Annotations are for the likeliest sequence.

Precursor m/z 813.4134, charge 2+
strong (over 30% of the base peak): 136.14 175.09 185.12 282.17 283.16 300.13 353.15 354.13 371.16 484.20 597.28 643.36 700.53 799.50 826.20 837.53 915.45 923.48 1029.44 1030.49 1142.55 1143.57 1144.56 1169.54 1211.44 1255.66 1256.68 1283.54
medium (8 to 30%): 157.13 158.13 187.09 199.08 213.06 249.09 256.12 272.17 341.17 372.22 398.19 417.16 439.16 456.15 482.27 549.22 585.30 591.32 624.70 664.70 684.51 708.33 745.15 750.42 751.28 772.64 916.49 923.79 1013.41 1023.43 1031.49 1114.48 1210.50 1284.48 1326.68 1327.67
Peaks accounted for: imm. Y at 136.14; y1-H2O at 157.13; y1 at 175.09; a2 at 185.12; b2 at 213.06; a3 at 272.17; b3-H2O at 282.17; b3 at 300.13; b4-H2O at 353.15; b4 at 371.16; y3 at 417.16; a5 at 456.15; b5 at 484.20; b6 at 597.28; y7 at 915.45; y8 at 1029.44; y9 at 1142.55; y10 at 1255.66; y11 at 1326.68; y11 M+1 at 1327.67
Hits:
* DPSALLNTSFYLER, probability 99%
Calculated monoisotopic mass: 1624.8097 Da | Precursor error: +1.6 ppm | Matched intensity: 38% | From protein: Lipolytic enzyme, G-D-S-L (Tery_3229, Q10ZH8) | Position in protein: 89-102 | Species: Trichodesmium erythraeum | Neutral mass: 1624.812 Da

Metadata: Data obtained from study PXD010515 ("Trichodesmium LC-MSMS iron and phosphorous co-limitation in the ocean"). Taxonomy: Trichodesmium erythraeum IMS101. Conditions of this sample: strain: IMS101. Proteins were cut into peptides with trypsin. The instrument used was Orbitrap Fusion. Expect fragment mass errors of up to 0.5 m/z.